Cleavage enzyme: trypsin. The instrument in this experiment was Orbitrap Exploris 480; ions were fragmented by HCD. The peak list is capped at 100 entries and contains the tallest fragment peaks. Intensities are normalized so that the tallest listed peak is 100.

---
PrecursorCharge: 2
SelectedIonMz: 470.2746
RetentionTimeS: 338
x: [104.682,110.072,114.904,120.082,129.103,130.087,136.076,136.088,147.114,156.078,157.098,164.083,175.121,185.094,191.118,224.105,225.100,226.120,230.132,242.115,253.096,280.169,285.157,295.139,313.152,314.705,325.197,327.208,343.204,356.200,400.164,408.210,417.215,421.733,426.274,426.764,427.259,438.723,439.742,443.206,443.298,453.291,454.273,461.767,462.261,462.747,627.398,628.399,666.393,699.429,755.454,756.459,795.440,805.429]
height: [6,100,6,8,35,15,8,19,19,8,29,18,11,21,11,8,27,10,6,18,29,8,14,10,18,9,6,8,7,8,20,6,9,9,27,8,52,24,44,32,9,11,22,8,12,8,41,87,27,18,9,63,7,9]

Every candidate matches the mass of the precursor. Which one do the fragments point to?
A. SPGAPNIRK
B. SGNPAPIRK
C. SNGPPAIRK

A fits best.

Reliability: confident, 99%
Explained peaks:
- y1-H2O, 129.103
- y1-NH3, 130.087
- y1, 147.114
- a2, 157.098
- b2, 185.094
- b3-H2O, 224.105
- b3, 242.115
- a4, 285.157
- b4-H2O, 295.139
- b4, 313.152
- y8 2+, 426.764
- p-NH3 2+, 461.767
- y5, 627.398
- y7, 755.454